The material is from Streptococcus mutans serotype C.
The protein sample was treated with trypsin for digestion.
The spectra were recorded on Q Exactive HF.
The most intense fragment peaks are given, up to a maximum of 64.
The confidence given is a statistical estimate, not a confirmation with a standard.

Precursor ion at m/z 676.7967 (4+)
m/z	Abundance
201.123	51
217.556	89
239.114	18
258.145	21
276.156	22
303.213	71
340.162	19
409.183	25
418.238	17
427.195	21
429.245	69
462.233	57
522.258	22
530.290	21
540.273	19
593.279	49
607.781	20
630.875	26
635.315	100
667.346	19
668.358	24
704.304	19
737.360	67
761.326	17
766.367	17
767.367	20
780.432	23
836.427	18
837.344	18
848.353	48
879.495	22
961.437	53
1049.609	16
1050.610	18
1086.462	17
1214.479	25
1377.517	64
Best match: LSYRDPNDTHKYFDDDEMWEK 0.90
Formula: C119H166N30O41S; Theoretical neutral mass: 2703.1547 Da; Precursor error: +1.1 ppm; Bond coverage: 9 of 20; Protein match: Threonine--tRNA ligase (thrS, Q8DT12); Position in protein: 422-442
Assigned peaks: [(201.123, "b2"), (258.145, "y2-18"), (276.156, "y2"), (462.233, "y3"), (593.279, "y4"), (635.315, "b5"), (704.304, "y5-18"), (837.344, "y6"), (961.437, "b8"), (1214.479, "y9"), (1377.517, "y10")]
Likely interfering peptide: TTHSIPEPLGIVIHTPQGK, 3+, precursor 675.71. Ions: b3 340.162, b4 427.195, y4 429.245, y5 530.290, b7 766.367, y7 780.432, y10 1049.609